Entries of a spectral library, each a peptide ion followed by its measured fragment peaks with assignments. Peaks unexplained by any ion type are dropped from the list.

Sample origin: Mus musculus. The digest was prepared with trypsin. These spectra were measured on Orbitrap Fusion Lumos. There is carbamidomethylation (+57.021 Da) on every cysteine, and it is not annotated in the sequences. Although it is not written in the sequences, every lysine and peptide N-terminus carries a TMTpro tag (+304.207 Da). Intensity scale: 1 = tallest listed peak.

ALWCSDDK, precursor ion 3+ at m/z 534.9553
{159.092, 0.78} = imm. W
{175.073, 0.03} = internal SD-CO
{203.069, 0.06} = internal SD
{305.215, 0.16} = whole tag
{348.259, 0.09} = a1
{376.253, 0.72} = b1
{451.323, 0.31} = y1
{461.344, 0.12} = a2
{489.338, 1.00} = b2
{566.350, 0.26} = y2
{647.426, 0.12} = a3
{663.371, 0.03} = y3-H2O
{675.418, 0.19} = b3
{681.375, 0.15} = y3
{750.402, 0.03} = y4-H2O
{768.410, 0.19} = y4
{928.446, 0.03} = y5
Conf.: 99%

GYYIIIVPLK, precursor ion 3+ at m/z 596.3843
{136.076, 0.25} = imm. Y
{305.216, 0.20} = whole tag
{451.323, 0.54} = y1
{525.301, 0.23} = b2
{564.404, 0.25} = y2
{660.372, 0.14} = a3
{661.463, 0.68} = y3
{688.365, 0.93} = b3
{773.458, 0.13} = a4
{801.446, 1.00} = b4
{914.540, 0.40} = b5
{1027.628, 0.09} = b6
Conf.: 99%

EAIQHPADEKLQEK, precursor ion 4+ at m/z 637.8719
{101.071, 0.12} = imm. Q
{110.072, 1.00} = imm. H
{235.121, 0.05} = internal HP
{284.128, 0.06} = internal PAD
{305.216, 0.11} = whole tag
{434.259, 0.19} = b1
{442.254, 0.08} = b5(2+)
{451.322, 0.12} = y1
{505.297, 0.52} = b2
{562.351, 0.05} = y2-H2O
{580.367, 0.15} = y2
{590.388, 0.10} = a3
{618.381, 0.54} = b3
{627.413, 0.04} = y5(2+)
{691.398, 0.06} = y3-NH3
{691.932, 0.05} = y6(2+)
{708.421, 0.12} = y3
{718.447, 0.10} = a4
{746.440, 0.75} = b4
{749.446, 0.08} = y7(2+)
{784.959, 0.07} = y8(2+)
{821.507, 0.09} = y4
{833.491, 0.26} = y9(2+)
{845.473, 0.05} = internal PADEK
{855.504, 0.07} = a5
{883.500, 0.10} = b5
{958.556, 0.04} = internal PADEKL
Conf.: 99%